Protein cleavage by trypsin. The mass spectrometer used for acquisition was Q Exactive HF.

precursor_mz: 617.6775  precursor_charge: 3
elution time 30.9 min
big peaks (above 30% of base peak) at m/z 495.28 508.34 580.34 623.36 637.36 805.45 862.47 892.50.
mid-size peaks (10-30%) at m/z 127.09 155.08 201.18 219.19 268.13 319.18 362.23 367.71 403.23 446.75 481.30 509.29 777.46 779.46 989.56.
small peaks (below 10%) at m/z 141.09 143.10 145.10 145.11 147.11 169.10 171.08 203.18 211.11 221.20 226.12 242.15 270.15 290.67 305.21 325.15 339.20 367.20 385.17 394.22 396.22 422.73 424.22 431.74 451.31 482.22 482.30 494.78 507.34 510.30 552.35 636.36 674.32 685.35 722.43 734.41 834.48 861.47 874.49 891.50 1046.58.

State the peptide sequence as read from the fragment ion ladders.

For precursor m/z 617.6775 and charge 3+: neutral mass 1850.011 Da.

y ladder as read from the C-terminus, with water plus a proton (19.018) as the base:
y1 451.31: +432.29 = K(+304.21)
y2 508.34: +57.03 = G
y3 623.36: +115.02 = D
y4 722.43: +99.07 = V
y5 779.46: +57.03 = G
y6 892.50: +113.04 = P(+15.99)
y7 989.56: +97.06 = P
y8 1046.58: +57.02 = G
Remaining mass between the last y ion and MH+: 804.44 = a gap (residues unknown)

b series, read from the N-terminus, starting from a proton (1.007):
b1 362.23: +361.22 = G with the terminal +304.21
b3 580.34: +218.11 = perhaps A + F (order unknown)
b4 637.36: +57.02 = G
b5 734.41: +97.05 = P
b6 805.45: +71.04 = A
b7 862.47: +57.02 = G

Putting the steps together: [iTRAQ8plex]-G[218.11]GPAGPP[Oxidation]GVDGK[iTRAQ8plex]. This is not a full sequence.

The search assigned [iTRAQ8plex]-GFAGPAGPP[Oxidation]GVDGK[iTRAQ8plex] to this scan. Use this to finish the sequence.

FA weighs 218.106, for the gap of 218.11.
Whole peptide: calculated 1850.015 Da, measured 1850.011.

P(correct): 90%
Fragment matches:
| m/z | ion |
|---|---|
| 127.09 | int GP-CO |
| 155.08 | int GP |
| 169.10 | int PA |
| 171.08 | int P[Oxidation]G |
| 211.11 | int PP[Oxidation] |
| 226.12 | int AGP |
| 268.13 | int GPP[Oxidation] |
| 270.15 | int P[Oxidation]GV |
| 305.21 | intact tag |
| 325.15 | int GPP[Oxidation]G |
| 362.23 | b1 |
| 367.20 | int PP[Oxidation]GV |
| 385.17 | int P[Oxidation]GVD |
| 446.75 | y6(2+) |
| 451.31 | y1 |
| 481.30 | a2 |
| 482.22 | int PP[Oxidation]GVD |
| 495.28 | y7(2+) |
| 508.34 | y2 |
| 552.35 | a3 |
| 580.34 | b3 |
| 623.36 | y3 |
| 636.36 | y11(2+) |
| 637.36 | b4 |
| 722.43 | y4 |
| 734.41 | b5 |
| 777.46 | a6 |
| 779.46 | y5 |
| 805.45 | b6 |
| 834.48 | a7 |
| 862.47 | b7 |
| 874.49 | y6-H2O |
| 892.50 | y6 |
| 989.56 | y7 |
| 1046.58 | y8 |